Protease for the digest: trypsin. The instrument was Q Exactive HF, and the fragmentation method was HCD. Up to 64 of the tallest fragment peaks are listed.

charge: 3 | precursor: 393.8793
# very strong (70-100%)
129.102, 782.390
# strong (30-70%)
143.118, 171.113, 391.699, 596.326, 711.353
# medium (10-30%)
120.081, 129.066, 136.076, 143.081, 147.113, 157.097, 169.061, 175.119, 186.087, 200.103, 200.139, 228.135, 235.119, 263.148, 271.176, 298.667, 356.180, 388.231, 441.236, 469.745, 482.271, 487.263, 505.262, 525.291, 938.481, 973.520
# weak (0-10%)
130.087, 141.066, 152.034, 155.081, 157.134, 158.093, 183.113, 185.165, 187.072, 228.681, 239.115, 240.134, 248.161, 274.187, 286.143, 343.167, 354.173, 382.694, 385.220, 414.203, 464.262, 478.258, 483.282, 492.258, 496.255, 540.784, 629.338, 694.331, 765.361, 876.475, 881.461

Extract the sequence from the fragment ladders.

The precursor sits at m/z 393.8793 with charge 3+, so the neutral mass is 1178.616 Da.

y ions, from the C-terminus, starting at water plus a proton (19.018):
y1 175.119: +156.101 = R
y2 274.187: +99.068 = V
y3 388.231: +114.044 = N
y4 525.291: +137.060 = H
y5 596.326: +71.035 = A
y6 711.353: +115.027 = D
y7 782.390: +71.037 = A
y8 881.461: +99.071 = V
y9 938.481: +57.020 = G
End of the y ladder to MH+: 241.14 = a mass that would fit L/I + Q

Together the steps give <241.14>GVADAHNVR, with each open stretch written as its mass.

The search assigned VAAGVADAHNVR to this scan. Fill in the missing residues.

- VAA: calculated 241.143, observed 241.14
The whole peptide comes to 1178.616 Da, against 1178.616 measured.

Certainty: firm, 99%
Labelled peaks:
ion	m/z
int. AG	129.066
int. GV-CO	129.102
int. AA	143.081
a2	143.118
int. GV	157.097
y1-NH3	158.093
b2	171.113
y1	175.119
int. AD	187.072
int. AAG	200.103
int. AGV	228.135
y4^2+	263.148
y2	274.187
y5^2+	298.667
y6^2+	356.180
y7-H2O^2+	382.694
y3	388.231
y7^2+	391.699
y8^2+	441.236
y9^2+	469.745
y10-H2O^2+	496.255
y10^2+	505.262
y4	525.291
y11^2+	540.784
y5	596.326
y6-NH3	694.331
y6	711.353
y7-NH3	765.361
y7	782.390
y8	881.461
y9	938.481
Likely also present: GQVLAKPGSIHPHTK [z=4] - y1 147.113, b2 186.087, y2 248.161, y3 385.220, y4 482.271, y8 876.475, y9 973.520